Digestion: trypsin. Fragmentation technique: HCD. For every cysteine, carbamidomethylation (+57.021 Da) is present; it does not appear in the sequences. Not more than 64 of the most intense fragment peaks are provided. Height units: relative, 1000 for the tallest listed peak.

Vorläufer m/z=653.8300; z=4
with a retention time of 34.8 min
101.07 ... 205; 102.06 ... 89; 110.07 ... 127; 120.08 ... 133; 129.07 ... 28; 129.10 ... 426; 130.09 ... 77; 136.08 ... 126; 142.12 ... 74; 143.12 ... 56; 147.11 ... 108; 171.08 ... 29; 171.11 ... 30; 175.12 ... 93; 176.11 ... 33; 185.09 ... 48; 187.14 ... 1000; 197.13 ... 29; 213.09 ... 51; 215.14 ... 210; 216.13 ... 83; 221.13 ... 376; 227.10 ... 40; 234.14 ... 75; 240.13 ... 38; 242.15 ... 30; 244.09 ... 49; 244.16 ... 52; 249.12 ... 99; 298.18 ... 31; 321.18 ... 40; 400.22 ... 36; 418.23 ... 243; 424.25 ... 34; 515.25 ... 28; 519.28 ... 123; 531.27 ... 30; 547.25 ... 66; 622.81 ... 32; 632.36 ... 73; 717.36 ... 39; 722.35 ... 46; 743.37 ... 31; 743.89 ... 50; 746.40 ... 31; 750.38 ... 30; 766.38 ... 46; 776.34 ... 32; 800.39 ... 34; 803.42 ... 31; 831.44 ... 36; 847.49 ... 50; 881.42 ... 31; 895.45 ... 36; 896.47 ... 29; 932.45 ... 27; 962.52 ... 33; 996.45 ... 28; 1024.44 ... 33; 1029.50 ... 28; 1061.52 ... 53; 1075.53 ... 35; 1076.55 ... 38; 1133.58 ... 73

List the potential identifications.
TITFTSSKNEELQGNDSKITPSSK, probability 99%

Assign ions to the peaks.
ion	m/z
a_2	187.14
y_1-18	129.10
int(TF-28)	221.13
y_4	418.23
b_2	215.14
Imm-Q	101.07
Imm-F	120.08
y_5	519.28
y_1	147.11
int(TF)	249.12
Imm-E	102.06
y_2-18	216.13
y_1-17	130.09
y_2	234.14
y_11	1133.58
y_6	632.36
y_8	847.49
int(NE)	244.09
int(PS)	185.09
y_21^3	766.38
y_3	321.18
y_20^3	717.36
y_10	1076.55
y_4-18	400.22
y_20^2	1075.53
y_8^2	424.25
y_9	962.52
y_12-17^2	622.81
b_3-18	298.18
int(LQ)	242.15
b_2-18	197.13

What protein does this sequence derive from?
Zinc finger MYM-type protein 2 (ZMYM2, Q9UBW7), residues 81 to 104.

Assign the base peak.
The annotation at m/z 187.14 is a_2, which stands for the first 2 residues (TI), charge 1+, minus CO.